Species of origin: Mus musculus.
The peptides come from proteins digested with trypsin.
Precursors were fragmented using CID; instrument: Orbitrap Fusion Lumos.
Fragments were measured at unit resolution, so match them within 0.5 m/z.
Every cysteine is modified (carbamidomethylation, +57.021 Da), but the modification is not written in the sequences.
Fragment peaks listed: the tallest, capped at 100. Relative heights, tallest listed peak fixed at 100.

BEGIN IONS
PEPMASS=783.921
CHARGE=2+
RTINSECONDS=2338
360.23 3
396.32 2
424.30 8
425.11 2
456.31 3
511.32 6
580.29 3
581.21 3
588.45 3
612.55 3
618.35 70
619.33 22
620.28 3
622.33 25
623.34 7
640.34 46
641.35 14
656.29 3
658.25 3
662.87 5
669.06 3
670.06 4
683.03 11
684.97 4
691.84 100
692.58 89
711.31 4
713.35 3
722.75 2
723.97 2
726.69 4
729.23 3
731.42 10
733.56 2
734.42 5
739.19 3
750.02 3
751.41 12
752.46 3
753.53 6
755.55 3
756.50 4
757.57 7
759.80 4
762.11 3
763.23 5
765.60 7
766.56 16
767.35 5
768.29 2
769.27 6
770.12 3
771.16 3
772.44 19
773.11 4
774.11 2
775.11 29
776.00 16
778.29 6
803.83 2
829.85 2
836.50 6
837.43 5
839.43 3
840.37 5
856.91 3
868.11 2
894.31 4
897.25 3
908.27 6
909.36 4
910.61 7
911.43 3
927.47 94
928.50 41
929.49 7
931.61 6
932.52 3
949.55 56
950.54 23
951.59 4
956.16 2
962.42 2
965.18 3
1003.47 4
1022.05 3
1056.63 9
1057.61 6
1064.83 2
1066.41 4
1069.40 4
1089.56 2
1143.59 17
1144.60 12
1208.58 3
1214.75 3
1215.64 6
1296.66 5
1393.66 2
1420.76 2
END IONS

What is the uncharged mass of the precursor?
Computed: 1565.827 Da. Method: (m/z − 1.00728) × 2.

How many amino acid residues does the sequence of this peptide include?
It contains 16 residues.

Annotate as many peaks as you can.
618.35  y6
731.42  y7 +I
927.47  y9 +PV
1056.63  y10 +E
1143.59  y11 +S
691.84  y14++ +PAA
424.30  b5
511.32  b6 +S
640.34  b7 +E
836.50  b9 +PV
949.55  b10 +I
1420.76  b15
683.03  y14-H2O++
622.33  b7-H2O
931.61  b10-H2O
396.32  a5
775.11  prec-H2O++
425.11  b5 isotope
619.33  y6 isotope
641.35  b7 isotope
928.50  y9 isotope
932.52  b10-H2O isotope
950.54  b10 isotope
1057.61  y10 isotope
1144.60  y11 isotope

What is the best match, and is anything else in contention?
ALPAASEPVIPSSAEK
Certainty: 99%

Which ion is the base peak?
The peak at m/z 691.84 comes from y14++, that is, the last 14 residues (PAASEPVIPSSAEK), charge 2+.

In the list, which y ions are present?
y6, y7, y9, y10, y11 and y14.

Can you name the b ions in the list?
b5, b6, b7, b9, b10 and b15.